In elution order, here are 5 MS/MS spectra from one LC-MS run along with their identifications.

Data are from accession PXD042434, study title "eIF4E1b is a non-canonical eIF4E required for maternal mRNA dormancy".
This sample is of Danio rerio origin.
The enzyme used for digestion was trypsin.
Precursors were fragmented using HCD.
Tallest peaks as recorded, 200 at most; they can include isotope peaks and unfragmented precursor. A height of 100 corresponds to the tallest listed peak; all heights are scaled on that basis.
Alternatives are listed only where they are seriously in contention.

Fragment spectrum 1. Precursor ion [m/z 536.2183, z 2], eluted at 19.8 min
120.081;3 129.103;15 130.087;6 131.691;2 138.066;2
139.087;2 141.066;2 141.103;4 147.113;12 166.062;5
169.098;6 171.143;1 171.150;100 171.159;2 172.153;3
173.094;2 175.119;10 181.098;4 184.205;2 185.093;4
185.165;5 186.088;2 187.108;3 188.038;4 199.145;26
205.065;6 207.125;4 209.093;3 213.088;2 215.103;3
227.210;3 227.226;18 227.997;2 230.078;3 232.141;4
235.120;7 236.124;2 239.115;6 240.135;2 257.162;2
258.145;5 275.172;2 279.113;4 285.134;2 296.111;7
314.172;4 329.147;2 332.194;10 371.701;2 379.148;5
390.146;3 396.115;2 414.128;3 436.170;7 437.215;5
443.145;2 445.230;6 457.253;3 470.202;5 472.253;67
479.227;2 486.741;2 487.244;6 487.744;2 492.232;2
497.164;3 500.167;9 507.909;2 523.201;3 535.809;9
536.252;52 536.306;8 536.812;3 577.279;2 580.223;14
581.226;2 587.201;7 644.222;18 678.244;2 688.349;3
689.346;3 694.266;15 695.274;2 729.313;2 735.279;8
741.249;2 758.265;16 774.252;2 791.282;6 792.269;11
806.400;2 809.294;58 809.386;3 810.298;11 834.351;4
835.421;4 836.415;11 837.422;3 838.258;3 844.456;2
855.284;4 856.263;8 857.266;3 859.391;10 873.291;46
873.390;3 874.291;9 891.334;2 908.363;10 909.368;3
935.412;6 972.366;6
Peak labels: 147.11 y1+ | 296.11 y2+ | 443.15 y3+ | 500.17 y4+ | 587.20 y5+ | 644.22 y6+ | 758.27 y7+ | 873.29 y8+ | 972.37 y9+ | 199.15 b2+ | 314.17 b3+ | 129.10 y1-H2O+ | 130.09 y1-NH3+ | 379.15 y3-CH4SO+ | 436.17 y4-CH4SO+ | 523.20 y5-CH4SO+ | 580.22 y6-CH4SO+ | 694.27 y7-CH4SO+ | 809.29 y8-CH4SO+ | 855.28 y8-H2O+ | 856.26 y8-NH3+ | 908.36 y9-CH4SO+ | 171.15 a2+ | 329.15 int. VDN | 172.15 a2+ isotope | 581.23 y6-CH4SO+ isotope | 695.27 y7-CH4SO+ isotope | 810.30 y8-CH4SO+ isotope | 857.27 y8-NH3+ isotope | 874.29 y8+ isotope | 909.37 y9-CH4SO+ isotope
ID: VVDNGSGM[+15.9949]C[+45.9877]K
How sure: 0.90
Observed mass: 1070.422 Da

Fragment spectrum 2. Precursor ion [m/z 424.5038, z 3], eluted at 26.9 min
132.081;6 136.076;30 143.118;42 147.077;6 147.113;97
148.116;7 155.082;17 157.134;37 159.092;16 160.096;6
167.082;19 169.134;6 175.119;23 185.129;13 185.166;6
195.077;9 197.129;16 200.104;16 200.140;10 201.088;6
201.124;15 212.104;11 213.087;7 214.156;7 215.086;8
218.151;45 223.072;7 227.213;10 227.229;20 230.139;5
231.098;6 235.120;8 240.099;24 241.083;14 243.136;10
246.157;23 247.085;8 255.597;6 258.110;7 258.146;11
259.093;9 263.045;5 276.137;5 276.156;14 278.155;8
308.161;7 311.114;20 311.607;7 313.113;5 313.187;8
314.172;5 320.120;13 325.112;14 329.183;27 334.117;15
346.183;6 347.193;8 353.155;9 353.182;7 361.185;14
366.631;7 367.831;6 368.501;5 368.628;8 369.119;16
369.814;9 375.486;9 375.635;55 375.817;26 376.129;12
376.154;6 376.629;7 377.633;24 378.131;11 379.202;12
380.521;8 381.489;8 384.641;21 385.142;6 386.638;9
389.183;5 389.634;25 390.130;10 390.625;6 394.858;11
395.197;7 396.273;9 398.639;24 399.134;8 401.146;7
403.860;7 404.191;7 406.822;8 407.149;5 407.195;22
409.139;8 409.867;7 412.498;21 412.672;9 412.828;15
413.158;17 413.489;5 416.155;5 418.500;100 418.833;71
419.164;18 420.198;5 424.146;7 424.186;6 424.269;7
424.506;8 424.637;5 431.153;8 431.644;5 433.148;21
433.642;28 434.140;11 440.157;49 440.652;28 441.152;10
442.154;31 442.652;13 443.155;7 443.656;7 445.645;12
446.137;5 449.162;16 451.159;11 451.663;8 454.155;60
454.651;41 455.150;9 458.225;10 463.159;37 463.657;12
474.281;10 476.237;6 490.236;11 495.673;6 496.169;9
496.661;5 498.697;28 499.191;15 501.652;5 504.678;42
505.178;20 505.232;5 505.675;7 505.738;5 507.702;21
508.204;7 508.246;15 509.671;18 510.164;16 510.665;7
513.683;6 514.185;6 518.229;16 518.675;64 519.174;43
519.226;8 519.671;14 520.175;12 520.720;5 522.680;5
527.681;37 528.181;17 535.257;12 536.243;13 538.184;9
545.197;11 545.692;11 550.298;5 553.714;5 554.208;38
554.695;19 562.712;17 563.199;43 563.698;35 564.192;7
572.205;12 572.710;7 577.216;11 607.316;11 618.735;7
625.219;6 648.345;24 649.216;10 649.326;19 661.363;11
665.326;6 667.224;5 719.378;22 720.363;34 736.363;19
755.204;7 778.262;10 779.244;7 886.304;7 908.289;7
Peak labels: 147.11 y1+ | 218.15 y2+ | 347.19 y3+ | 476.24 y4+ | 451.16 y7++ | 507.70 y8++ | 381.49 y9+++ | 258.11 b2+ | 538.18 b4+ | 667.22 b5+ | 200.14 y2-H2O+ | 201.12 y2-NH3+ | 329.18 y3-H2O+ | 458.23 y4-H2O+ | 442.15 y7-H2O++ | 498.70 y8-H2O++ | 499.19 y8-NH3++ | 240.10 b2-H2O+ | 241.08 b2-NH3+ | 353.18 b3-H2O+ | 649.22 b5-H2O+ | 778.26 b6-H2O+ | 779.24 b6-NH3+ | 908.29 b7-NH3+ | 418.50 precursor-H2O+++ | 424.51 precursor+++ | 409.14 int. QLE[Cation:Ca] | 148.12 y1+ isotope | 418.83 precursor-H2O+++ isotope | 419.16 precursor-H2O+++ 2nd isotope | 442.65 y7-H2O++ isotope | 443.16 y7-H2O++ 2nd isotope | 443.66 y7-H2O++ 3rd isotope | 451.66 y7++ isotope | 508.20 y8++ isotope
ID: EQLEEEEEAK with a calcium ion in place of two protons (+37.947 Da); the site is not settled
How sure: 0.90
Observed mass: 1270.490 Da

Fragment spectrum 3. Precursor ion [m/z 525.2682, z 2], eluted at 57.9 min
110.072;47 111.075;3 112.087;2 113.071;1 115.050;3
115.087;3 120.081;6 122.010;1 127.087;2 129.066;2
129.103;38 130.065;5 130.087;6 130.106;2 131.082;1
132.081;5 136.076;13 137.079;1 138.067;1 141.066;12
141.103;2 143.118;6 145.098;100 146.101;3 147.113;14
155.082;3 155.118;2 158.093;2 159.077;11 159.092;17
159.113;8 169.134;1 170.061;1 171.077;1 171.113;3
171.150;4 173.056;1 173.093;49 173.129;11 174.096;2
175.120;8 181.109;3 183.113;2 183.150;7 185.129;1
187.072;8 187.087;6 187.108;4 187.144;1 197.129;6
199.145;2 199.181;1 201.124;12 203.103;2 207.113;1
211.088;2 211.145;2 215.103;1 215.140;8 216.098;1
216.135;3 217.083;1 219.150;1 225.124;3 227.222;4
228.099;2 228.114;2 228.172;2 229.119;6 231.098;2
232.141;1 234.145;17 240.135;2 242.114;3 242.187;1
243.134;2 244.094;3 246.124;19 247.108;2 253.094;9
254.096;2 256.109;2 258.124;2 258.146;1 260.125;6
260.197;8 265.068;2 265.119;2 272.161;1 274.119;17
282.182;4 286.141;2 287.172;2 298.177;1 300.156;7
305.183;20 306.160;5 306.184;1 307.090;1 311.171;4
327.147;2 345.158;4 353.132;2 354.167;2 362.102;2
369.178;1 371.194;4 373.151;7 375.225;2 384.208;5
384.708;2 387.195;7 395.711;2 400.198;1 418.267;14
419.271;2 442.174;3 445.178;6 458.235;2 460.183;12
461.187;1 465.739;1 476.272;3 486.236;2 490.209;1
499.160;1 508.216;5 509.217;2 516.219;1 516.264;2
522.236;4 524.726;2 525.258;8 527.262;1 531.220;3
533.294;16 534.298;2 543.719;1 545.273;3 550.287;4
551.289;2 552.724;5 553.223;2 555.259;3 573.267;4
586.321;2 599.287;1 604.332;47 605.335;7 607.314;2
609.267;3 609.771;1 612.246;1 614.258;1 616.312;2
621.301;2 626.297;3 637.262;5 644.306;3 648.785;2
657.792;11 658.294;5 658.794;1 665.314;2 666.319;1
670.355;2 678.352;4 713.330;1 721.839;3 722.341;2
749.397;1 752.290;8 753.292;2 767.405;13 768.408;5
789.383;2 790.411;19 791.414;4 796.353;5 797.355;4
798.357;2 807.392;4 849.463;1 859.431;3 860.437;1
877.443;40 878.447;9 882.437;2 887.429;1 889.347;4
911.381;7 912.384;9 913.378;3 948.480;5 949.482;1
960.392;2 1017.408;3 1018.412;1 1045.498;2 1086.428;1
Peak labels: 147.11 y1+ | 234.15 y2+ | 305.18 y3+ | 418.27 y4+ | 533.29 y5+ | 604.33 y6+ | 790.41 y7+ | 395.71 y7++ | 877.44 y8+ | 948.48 y9+ | 173.09 b2+ | 260.13 b3+ | 129.10 y1-H2O+ | 130.09 y1-NH3+ | 216.14 y2-H2O+ | 287.17 y3-H2O+ | 258.15 y5-H2O++ | 586.32 y6-H2O+ | 387.20 y7-NH3++ | 859.43 y8-H2O+ | 465.74 y9-H2O++ | 155.08 b2-H2O+ | 242.11 b3-H2O+ | 614.26 b6-H2O+ | 145.10 a2+ | 516.26 precursor-H2O++ | 131.08 int. AS-CO | 141.07 int. AS-H2O | 159.08 int. AS | 185.13 int. IA | 187.07 int. AD | 201.12 int. DI-CO | 229.12 int. DI | 246.12 int. SW-CO | 256.11 int. SW-H2O | 258.12 int. WA | 272.16 int. IAS | 274.12 int. SW | 300.16 int. ADI | 327.15 int. ASW-H2O | 345.16 int. ASW | 371.19 int. ADIA | 373.15 int. WAD | 460.18 int. SWAD | 486.24 int. WADI | 159.09 imm(W) | 130.11 y1-H2O+ isotope | 146.10 a2+ isotope | 174.10 b2+ isotope | 306.18 y3+ isotope | 419.27 y4+ isotope | 461.19 int. SWAD isotope | 534.30 y5+ isotope | 605.34 y6+ isotope | 791.41 y7+ isotope | 860.44 y8-H2O+ isotope | 878.45 y8+ isotope | 949.48 y9+ isotope
ID: TASWADIASK
How sure: 0.99
Precursor mass error: +2.8 ppm; Cleavages seen: 9 of 9; Observed mass: 1048.522 Da

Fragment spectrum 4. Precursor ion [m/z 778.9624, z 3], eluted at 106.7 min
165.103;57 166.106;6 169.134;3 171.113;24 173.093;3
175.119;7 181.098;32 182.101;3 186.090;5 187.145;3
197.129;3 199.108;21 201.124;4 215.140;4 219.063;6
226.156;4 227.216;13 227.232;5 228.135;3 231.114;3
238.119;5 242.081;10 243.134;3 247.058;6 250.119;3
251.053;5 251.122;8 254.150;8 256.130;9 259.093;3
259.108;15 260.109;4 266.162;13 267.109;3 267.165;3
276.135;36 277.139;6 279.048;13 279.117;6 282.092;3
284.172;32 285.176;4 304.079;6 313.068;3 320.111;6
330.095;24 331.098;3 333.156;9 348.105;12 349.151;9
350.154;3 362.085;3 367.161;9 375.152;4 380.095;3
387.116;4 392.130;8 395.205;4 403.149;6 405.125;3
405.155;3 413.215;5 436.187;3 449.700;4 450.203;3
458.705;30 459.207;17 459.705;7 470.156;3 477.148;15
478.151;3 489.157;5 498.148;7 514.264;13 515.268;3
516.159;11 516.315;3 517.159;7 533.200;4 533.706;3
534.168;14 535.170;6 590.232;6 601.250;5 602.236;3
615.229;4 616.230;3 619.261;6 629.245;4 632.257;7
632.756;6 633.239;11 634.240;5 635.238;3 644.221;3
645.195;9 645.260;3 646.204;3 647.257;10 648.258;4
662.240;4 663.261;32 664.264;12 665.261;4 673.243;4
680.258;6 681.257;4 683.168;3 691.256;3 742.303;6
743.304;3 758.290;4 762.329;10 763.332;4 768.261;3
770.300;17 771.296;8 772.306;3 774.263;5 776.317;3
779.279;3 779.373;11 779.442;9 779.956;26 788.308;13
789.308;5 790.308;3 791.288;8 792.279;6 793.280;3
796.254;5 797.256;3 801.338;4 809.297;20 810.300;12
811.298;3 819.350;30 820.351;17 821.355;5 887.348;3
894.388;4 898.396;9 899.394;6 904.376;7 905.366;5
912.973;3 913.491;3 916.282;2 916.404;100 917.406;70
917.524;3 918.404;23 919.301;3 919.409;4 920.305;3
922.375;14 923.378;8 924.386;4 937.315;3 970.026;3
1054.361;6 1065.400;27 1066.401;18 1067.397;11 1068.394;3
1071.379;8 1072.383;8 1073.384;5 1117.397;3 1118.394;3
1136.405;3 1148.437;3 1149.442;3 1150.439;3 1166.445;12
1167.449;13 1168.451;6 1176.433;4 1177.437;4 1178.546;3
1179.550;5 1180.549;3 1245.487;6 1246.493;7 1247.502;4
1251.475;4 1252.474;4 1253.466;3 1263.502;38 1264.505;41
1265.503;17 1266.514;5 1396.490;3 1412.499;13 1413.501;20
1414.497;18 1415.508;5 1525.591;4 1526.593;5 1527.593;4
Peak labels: 284.17 y2+ | 413.22 y3+ | 514.26 y4+ | 663.26 y5+ | 762.33 y6+ | 819.35 y7+ | 916.40 y8+ | 458.71 y8++ | 1065.40 y9+ | 533.20 y9++ | 1166.45 y10+ | 1263.50 y11+ | 632.26 y11++ | 1412.50 y12+ | 1525.59 y13+ | 276.14 b2+ | 333.16 b3+ | 680.26 b6+ | 809.30 b7+ | 922.38 b8+ | 1071.38 b9+ | 266.16 y2-H2O+ | 395.21 y3-H2O+ | 801.34 y7-H2O+ | 898.40 y8-H2O+ | 449.70 y8-H2O++ | 1148.44 y10-H2O+ | 1245.49 y11-H2O+ | 259.11 b2-NH3+ | 662.24 b6-H2O+ | 791.29 b7-H2O+ | 904.38 b8-H2O+ | 1054.36 b9-NH3+ | 1251.48 b11-H2O+ | 894.39 a8+ | 171.11 int. PT-CO | 181.10 int. PT-H2O | 199.11 int. PT | 215.14 int. EI-CO | 219.06 int. C[+45.9877]P-CO | 238.12 int. GPT-H2O | 243.13 int. EI | 247.06 int. C[+45.9877]P | 251.05 int. TC[+45.9877] | 254.15 int. PGV | 256.13 int. GPT | 267.11 int. EH | 279.05 int. C[+45.9877]E | 304.08 int. C[+45.9877]PG | 330.10 int. PTC[+45.9877]-H2O | 348.11 int. PTC[+45.9877] | 362.09 int. TC[+45.9877]E-H2O | 380.10 int. TC[+45.9877]E | 392.13 int. C[+45.9877]EI | 403.15 int. C[+45.9877]PGV | 405.13 int. GPTC[+45.9877] | 477.15 int. PTC[+45.9877]E | 590.23 int. PTC[+45.9877]EI | 601.25 int. PTC[+45.9877]PGV | 633.24 int. PGVC[+45.9877]TE | 182.10 int. PT-H2O isotope | 260.11 b2-NH3+ isotope | 267.17 y2-H2O+ isotope | 277.14 b2+ isotope | 285.18 y2+ isotope | 331.10 int. PTC[+45.9877]-H2O isotope | 450.20 y8-H2O++ isotope | 459.21 y8++ isotope | 459.71 y8++ 2nd isotope | 478.15 int. PTC[+45.9877]E isotope | 515.27 y4+ isotope | 533.71 y9++ isotope | 632.76 y11++ isotope | 634.24 int. PGVC[+45.9877]TE isotope | 635.24 int. PGVC[+45.9877]TE 2nd isotope | 664.26 y5+ isotope | 681.26 b6+ isotope | 763.33 y6+ isotope | 810.30 b7+ isotope | 811.30 b7+ 2nd isotope | 820.35 y7+ isotope | 821.36 y7+ 2nd isotope | 899.39 y8-H2O+ isotope | 917.41 y8+ isotope | 918.40 y8+ 2nd isotope | 919.41 y8+ 3rd isotope | 923.38 b8+ isotope | 924.39 b8+ 2nd isotope | 1066.40 y9+ isotope | 1067.40 y9+ 2nd isotope | 1068.39 y9+ 3rd isotope | 1072.38 b9+ isotope | 1073.38 b9+ 2nd isotope | 1149.44 y10-H2O+ isotope | 1150.44 y10-H2O+ 2nd isotope | 1167.45 y10+ isotope | 1168.45 y10+ 2nd isotope | 1246.49 y11-H2O+ isotope | 1247.50 y11-H2O+ 2nd isotope | 1252.47 b11-H2O+ isotope | 1264.51 y11+ isotope | 1265.50 y11+ 2nd isotope | 1266.51 y11+ 3rd isotope | 1413.50 y12+ isotope | 1414.50 y12+ 2nd isotope | 1415.51 y12+ 3rd isotope | 1526.59 y13+ isotope | 1527.59 y13+ 2nd isotope
ID: FQGPTC[+45.9877]EIC[+45.9877]PTC[+45.9877]PGVC[+45.9877]TEHK selected as M+1
How sure: 0.90
Observed mass: 2333.865 Da (M+1 peak)

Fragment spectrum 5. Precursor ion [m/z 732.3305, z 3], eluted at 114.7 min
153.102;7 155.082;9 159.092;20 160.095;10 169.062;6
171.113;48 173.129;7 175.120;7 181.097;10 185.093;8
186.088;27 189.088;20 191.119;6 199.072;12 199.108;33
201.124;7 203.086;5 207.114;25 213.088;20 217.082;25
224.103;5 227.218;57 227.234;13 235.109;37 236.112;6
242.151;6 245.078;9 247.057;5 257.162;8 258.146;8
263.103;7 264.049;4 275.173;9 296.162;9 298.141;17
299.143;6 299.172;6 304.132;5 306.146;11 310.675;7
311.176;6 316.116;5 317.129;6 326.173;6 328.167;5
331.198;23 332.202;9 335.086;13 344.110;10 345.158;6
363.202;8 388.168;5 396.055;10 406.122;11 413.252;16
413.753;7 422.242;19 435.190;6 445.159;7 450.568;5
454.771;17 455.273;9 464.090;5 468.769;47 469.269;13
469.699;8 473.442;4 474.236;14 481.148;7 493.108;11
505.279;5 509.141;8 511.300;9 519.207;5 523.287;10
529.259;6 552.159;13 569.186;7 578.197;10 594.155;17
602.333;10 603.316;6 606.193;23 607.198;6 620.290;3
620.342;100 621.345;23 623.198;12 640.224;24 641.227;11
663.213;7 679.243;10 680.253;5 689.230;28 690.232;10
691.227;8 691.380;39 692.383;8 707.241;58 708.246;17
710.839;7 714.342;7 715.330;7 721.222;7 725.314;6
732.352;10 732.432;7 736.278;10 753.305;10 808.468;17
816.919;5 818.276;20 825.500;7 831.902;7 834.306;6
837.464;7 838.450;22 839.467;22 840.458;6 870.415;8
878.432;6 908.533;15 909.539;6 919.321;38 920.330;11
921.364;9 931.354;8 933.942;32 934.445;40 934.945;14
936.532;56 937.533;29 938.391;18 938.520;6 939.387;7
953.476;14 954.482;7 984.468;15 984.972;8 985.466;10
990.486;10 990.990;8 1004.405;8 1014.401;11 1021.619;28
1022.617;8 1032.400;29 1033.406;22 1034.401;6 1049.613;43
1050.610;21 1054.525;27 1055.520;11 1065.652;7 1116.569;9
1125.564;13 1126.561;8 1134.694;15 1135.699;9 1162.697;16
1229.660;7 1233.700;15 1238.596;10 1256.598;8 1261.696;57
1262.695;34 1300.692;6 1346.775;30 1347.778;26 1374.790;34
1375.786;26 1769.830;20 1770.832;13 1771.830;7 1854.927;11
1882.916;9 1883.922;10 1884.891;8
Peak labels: 275.17 y2+ | 422.24 y3+ | 523.29 y4+ | 620.34 y5+ | 310.68 y5++ | 691.38 y6+ | 838.45 y7+ | 953.48 y8+ | 1054.53 y9+ | 1125.56 y10+ | 1256.60 y11+ | 235.11 b2+ | 306.15 b3+ | 569.19 b5+ | 640.22 b6+ | 753.31 b7+ | 938.39 b9+ | 257.16 y2-H2O+ | 258.15 y2-NH3+ | 505.28 y4-H2O+ | 602.33 y5-H2O+ | 603.32 y5-NH3+ | 1238.60 y11-H2O+ | 620.29 y11-NH3++ | 552.16 b5-NH3+ | 623.20 b6-NH3+ | 736.28 b7-NH3+ | 921.36 b9-NH3+ | 207.11 a2+ | 725.31 a7+ | 242.15 int. AIG | 299.17 int. NAI | 304.13 int. MAT | 317.13 int. GQM | 335.09 int. AC[+45.9877]N | 388.17 int. GQMA | 406.12 int. AAC[+45.9877]N | 435.19 int. ATDF | 474.24 int. PTFQ | 236.11 b2+ isotope | 311.18 y5++ isotope | 621.35 y5+ isotope | 641.23 b6+ isotope | 692.38 y6+ isotope | 939.39 b9+ isotope | 954.48 y8+ isotope | 1055.52 y9+ isotope | 1126.56 y10+ isotope
ID: YAAC[+45.9877]NAIGQMATDFAPTFQK selected as M+1
How sure: 0.90
Observed mass: 2193.970 Da (M+1 peak)